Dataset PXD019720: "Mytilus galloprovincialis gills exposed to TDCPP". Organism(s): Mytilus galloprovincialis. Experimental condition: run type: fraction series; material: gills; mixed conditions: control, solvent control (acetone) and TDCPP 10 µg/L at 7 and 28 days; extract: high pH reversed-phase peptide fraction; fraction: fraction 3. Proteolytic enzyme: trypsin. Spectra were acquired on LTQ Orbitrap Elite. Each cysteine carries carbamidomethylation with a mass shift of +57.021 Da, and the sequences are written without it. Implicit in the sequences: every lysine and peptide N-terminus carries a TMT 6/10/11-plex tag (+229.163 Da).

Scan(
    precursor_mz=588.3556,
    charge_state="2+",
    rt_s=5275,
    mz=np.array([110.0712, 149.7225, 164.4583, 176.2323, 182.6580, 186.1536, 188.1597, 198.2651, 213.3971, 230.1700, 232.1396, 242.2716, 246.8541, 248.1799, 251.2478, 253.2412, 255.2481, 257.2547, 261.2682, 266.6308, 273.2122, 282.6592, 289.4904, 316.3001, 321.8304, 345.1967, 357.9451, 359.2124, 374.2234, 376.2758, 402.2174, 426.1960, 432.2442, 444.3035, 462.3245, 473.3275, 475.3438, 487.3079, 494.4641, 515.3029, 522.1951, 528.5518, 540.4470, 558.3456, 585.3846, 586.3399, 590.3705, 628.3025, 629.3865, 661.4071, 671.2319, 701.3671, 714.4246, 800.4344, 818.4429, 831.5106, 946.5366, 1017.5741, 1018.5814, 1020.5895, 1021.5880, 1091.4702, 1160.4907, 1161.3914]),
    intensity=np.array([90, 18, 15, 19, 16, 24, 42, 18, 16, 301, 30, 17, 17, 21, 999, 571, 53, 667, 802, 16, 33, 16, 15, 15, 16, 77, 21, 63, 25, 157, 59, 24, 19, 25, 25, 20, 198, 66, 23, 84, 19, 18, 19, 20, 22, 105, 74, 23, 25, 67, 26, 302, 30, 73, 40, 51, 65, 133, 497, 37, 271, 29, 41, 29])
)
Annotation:
ion	m/z
y1 +K	376.2758
y2 +V	475.3438
y3 +D	590.3705
y4 +A	661.4071
y6 +GL	831.5106
b1 +D	345.1967
b2 +G	402.2174
b3 +L	515.3029
b4 +A	586.3399
b5 +D	701.3671
b6 +V	800.4344
a2	374.2234
a3	487.3079
a4	558.3456
intact tag	230.1700
Match: DGLADVK (high)
Modifications: only the fixed ones
Calculated mass: 1174.6963 Da
Precursor error: +0.3 ppm
Share of listed intensity explained: 25%
Cleavages seen: 6 of 6
Neutral mass: 1174.697 Da
Residues the ladder does not order: none